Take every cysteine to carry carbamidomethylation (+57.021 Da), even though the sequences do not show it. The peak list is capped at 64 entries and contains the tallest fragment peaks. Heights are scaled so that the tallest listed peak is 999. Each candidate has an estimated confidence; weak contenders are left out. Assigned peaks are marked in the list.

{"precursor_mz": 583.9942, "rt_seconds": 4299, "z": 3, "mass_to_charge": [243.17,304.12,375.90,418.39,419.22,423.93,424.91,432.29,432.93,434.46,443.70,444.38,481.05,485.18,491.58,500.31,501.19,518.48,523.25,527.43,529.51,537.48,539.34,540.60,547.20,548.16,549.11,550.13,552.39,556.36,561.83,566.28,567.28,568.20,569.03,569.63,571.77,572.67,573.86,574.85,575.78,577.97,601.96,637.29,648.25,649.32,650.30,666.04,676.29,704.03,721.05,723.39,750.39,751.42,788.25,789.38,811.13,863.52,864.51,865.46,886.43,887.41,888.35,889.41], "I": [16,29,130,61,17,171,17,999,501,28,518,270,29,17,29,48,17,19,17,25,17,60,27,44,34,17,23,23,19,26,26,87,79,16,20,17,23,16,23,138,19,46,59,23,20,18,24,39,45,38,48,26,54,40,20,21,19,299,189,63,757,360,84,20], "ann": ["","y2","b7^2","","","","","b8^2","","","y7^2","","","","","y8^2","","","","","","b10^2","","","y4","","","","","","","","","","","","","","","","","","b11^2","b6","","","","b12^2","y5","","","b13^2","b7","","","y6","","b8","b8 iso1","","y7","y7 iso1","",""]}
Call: GRPIVNLLPLEQDER at M+1 (confidence 0.90)
Formula: C76H129N23O24
Calculated mass: 1747.9581 Da
Cleavages seen: 8 of 14

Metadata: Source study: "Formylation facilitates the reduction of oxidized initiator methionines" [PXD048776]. Sample from Escherichia coli. In vitro reduction of oxidized formylated substrate by MsrA or MsrB; peptides analysed on a 30 cm C18 nanoLC column with an Easy nLC-1200 coupled to an Orbitrap Fusion Lumos, positive mode, data-dependent acquisition with CID ion-trap MS2. Recorded for this sample: method: C18 nanoLC, Orbitrap Fusion Lumos, positive mode, DDA CID. Digestion was done with trypsin. Ion dissociation was performed by CID. Expect fragment mass errors of up to 0.5 m/z.